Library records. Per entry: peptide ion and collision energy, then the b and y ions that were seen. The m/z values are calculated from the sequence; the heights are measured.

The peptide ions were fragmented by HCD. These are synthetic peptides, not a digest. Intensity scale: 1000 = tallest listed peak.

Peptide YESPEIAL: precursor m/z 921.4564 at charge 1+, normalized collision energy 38
132.1019[50] [y1]
203.1390[220] [y2]
293.1132[1000] [b2]
316.2231[50] [y3]
380.1452[490] [b3]
477.1980[60] [b4]
542.3184[70] [y5]
606.2406[110] [b5]
719.3246[10] [b6]

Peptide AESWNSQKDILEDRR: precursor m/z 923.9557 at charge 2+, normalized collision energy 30
175.1190[580] [y1]
201.0870[20] [b2]
288.1190[40] [b3]
331.2201[880] [y2]
446.2470[120] [y3]
586.8228[40] [y9++]
630.3387[60] [y10++]
675.2733[40] [b6]
687.3602[120] [y11++]
688.3737[40] [y5]
780.3999[80] [y12++]
801.4577[560] [y6]
803.3318[40] [b7]
823.9159[1000] [y13++]
916.4847[160] [y7]
931.4268[40] [b8]
1046.4537[620] [b9]
1159.5378[80] [b10]
1272.6219[60] [b11]
1401.6644[40] [b12]
1516.6914[300] [b13]
1672.7925[120] [b14]

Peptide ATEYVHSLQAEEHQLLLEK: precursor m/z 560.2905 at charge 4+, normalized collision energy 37
147.1128[1000] [y1]
173.0921[620] [b2]
276.1554[460] [y2]
294.1799[50] [y7+++]
389.2395[490] [y3]
440.7662[290] [y7++]
502.3235[300] [y4]
505.2875[70] [y8++]
558.9651[280] [y14+++]
569.8088[40] [y9++]
605.3273[120] [y10++]
615.4076[270] [y5]
646.3424[80] [y16+++]
669.3566[80] [y11++]
689.3566[70] [y17+++]
725.8986[100] [y12++]
743.4662[250] [y6]
748.3442[40] [b13++]
769.4147[280] [y13++]
837.9441[270] [y14++]
880.5251[220] [y7]
1009.5677[120] [y8]
1138.6102[110] [y9]
1209.6473[140] [y10]
1337.7059[70] [y11]
1537.8220[50] [y13]

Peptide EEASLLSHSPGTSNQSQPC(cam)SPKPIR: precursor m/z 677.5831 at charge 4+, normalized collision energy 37
175.1190[120] [y1]
259.0925[180] [b2]
305.7054[20] [y5++]
330.1296[60] [b3]
349.2214[40] [y6++]
385.2558[300] [y3]
417.1616[30] [b4]
429.2367[40] [y7++]
477.7631[570] [y8++]
513.3508[30] [y4]
541.7924[10] [y9++]
585.3084[80] [y10++]
605.2910[10] [b12++]
610.4035[280] [y5]
649.3377[30] [y11++]
697.4355[200] [y6]
706.3592[20] [y12++]
749.8752[30] [y13++]
828.9097[20] [y15++]
857.4662[120] [y7]
877.4362[110] [y16++]
920.9521[30] [y17++]
954.5189[1000] [y8]
1082.5775[80] [y9]
1169.6095[90] [y10]
1297.6681[10] [y11]
1411.7111[10] [y12]

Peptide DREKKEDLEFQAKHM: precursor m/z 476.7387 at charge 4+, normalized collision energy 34
150.0583[330] [y1]
243.6283[60] [y4++]
272.1353[60] [b2]
287.1172[690] [y2]
301.1506[20] [b7+++]
307.6576[20] [y5++]
329.1876[260] [b5++]
381.1918[180] [y6++]
381.8595[60] [b9+++]
393.7089[180] [b6++]
401.1779[140] [b3]
415.2122[130] [y3]
430.8823[30] [b10+++]
445.7131[40] [y7++]
451.2223[310] [b7++]
459.2273[50] [y11+++]
486.2493[450] [y4]
501.9257[40] [y12+++]
502.2551[120] [y8++]
507.7644[450] [b8++]
529.2729[270] [b4]
559.7686[80] [y9++]
572.2856[1000] [b9++]
585.6322[100] [b14+++]
614.3079[130] [y5]
624.2899[80] [y10++]
645.8199[370] [b10++]
657.3679[50] [b5]
688.3373[30] [y11++]
709.8492[50] [b11++]
745.3677[60] [b12++]
761.3763[100] [y6]
786.4105[30] [b6]
809.4152[30] [b13++]
890.4189[30] [y7]
901.4374[30] [b7]
1014.5214[10] [b8]
1143.5641[20] [b9]

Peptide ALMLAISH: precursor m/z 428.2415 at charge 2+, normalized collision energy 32
156.0768[690] [y1]
185.1284[510] [b2]
243.1088[1000] [y2]
316.1689[290] [b3]
356.1928[210] [y3]
427.2299[400] [y4]
540.3140[340] [y5]
671.3545[270] [y6]

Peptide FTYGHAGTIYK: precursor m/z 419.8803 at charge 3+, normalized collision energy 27
147.1128[761] [y1]
249.1234[394] [b2]
303.6372[42] [b5++]
310.1761[845] [y2]
395.2163[1000] [y7++]
423.2602[70] [y3]
423.7271[789] [y8++]
505.2587[873] [y9++]
555.7825[859] [y10++]
581.3293[99] [y5]
606.2671[85] [b5]
652.3665[253] [y6]
789.4254[42] [y7]

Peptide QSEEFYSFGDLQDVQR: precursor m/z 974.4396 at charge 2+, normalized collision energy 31
175.1190[160] [y1]
216.0979[110] [b2]
303.1775[170] [y2]
345.1405[90] [b3]
402.2459[160] [y3]
474.1831[130] [b4]
517.2729[180] [y4]
621.2515[80] [b5]
645.3315[190] [y5]
664.3175[20] [y11++]
758.4155[350] [y6]
873.4424[110] [y7]
930.4639[690] [y8]
1077.5323[500] [y9]
1164.5643[1000] [y10]
1327.6277[520] [y11]
1474.6962[220] [y12]
1603.7388[60] [y13]

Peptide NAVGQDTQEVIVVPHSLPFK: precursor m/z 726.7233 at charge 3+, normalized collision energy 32
147.1128[70] [y1]
186.0873[690] [b2]
285.1557[550] [b3]
294.1812[20] [y2]
342.1772[20] [b4]
364.7081[30] [y6++]
391.2340[270] [y3]
413.2345[170] [y7++]
462.7687[50] [y8++]
504.3181[30] [y4]
591.3501[100] [y5]
728.4090[120] [y6]
825.4617[1000] [y7]
854.9670[20] [y15++]
924.5302[340] [y8]
943.4116[110] [b9]
947.5071[50] [y17++]
1023.5986[360] [y9]
1042.4800[80] [b10]
1136.6826[380] [y10]
1235.7511[150] [y11]
1364.7937[80] [y12]

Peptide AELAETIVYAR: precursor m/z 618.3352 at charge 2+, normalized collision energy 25
175.1190[60] [y1]
201.0870[1000] [b2]
246.1561[130] [y2]
314.1711[810] [b3]
385.2082[290] [b4]
409.2194[360] [y3]
426.2347[30] [y7++]
508.2878[600] [y4]
514.2507[130] [b5]
518.2953[200] [y9++]
582.8166[20] [y10++]
615.2985[90] [b6]
621.3719[390] [y5]
722.4196[770] [y6]
728.3825[40] [b7]
827.4509[30] [b8]
851.4622[930] [y7]
922.4993[920] [y8]
1035.5834[430] [y9]

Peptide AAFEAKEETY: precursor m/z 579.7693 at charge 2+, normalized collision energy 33
143.0815[370] [b2]
182.0812[1000] [y1]
283.1288[380] [y2]
290.1499[200] [b3]
419.1925[160] [b4]
489.2324[20] [b9++]
490.2296[90] [b5]
508.7322[80] [y8++]
669.3090[370] [y5]
740.3461[900] [y6]
747.3672[110] [b7]
869.3887[530] [y7]
876.4098[220] [b8]
977.4575[110] [b9]
1016.4571[230] [y8]
1087.4943[30] [y9]

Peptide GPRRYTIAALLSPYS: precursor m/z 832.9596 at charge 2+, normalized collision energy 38
269.1132[530] [y2]
311.1826[100] [b3]
366.1660[710] [y3]
453.1980[200] [y4]
458.2616[300] [b8++]
467.2837[40] [b4]
493.7802[940] [b9++]
550.3222[1000] [b10++]
606.8642[500] [b11++]
650.3802[330] [b12++]
698.9066[160] [b13++]
780.4383[120] [b14++]
915.5159[50] [b8]
986.5530[90] [b9]
1099.6371[180] [b10]
1212.7212[70] [b11]